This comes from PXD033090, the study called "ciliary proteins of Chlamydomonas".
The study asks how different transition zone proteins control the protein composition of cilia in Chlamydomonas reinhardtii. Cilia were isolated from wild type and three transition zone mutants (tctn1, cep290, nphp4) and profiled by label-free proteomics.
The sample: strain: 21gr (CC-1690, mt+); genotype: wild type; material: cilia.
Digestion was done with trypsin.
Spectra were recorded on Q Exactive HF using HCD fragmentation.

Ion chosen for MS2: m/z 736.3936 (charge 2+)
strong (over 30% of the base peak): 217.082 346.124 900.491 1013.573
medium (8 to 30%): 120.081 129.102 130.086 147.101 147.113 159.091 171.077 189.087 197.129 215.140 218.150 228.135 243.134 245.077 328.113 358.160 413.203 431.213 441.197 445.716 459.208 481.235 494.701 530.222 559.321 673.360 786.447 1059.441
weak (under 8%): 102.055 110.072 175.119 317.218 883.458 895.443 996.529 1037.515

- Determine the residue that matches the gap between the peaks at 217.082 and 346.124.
  Spacing 129.042 -> glutamate (E), residue mass 129.043.

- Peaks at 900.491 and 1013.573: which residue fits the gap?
  The residue matching the gap of 113.082 is leucine or isoleucine (L/I), residue mass 113.084.

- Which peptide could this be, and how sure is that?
  TDEILNLNNQVAK - firm

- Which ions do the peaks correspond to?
  102.055 imm E | 129.102 y1-H2O | 130.086 y1-NH3 | 147.113 y1 | 189.087 a2 | 215.140 internal EI-CO | 217.082 b2 | 218.150 y2 | 228.135 internal LN | 243.134 internal EI | 245.077 internal DE | 317.218 y3 | 328.113 b3-H2O | 346.124 b3 | 358.160 internal DEI | 431.213 a4 | 441.197 b4-H2O | 459.208 b4 | 559.321 y5 | 673.360 y6 | 786.447 y7 | 883.458 y8-NH3 | 895.443 b8-H2O | 900.491 y8 | 1013.573 y9

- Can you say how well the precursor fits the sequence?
  Calculated m/z 736.3912 implies an error of +3.3 ppm.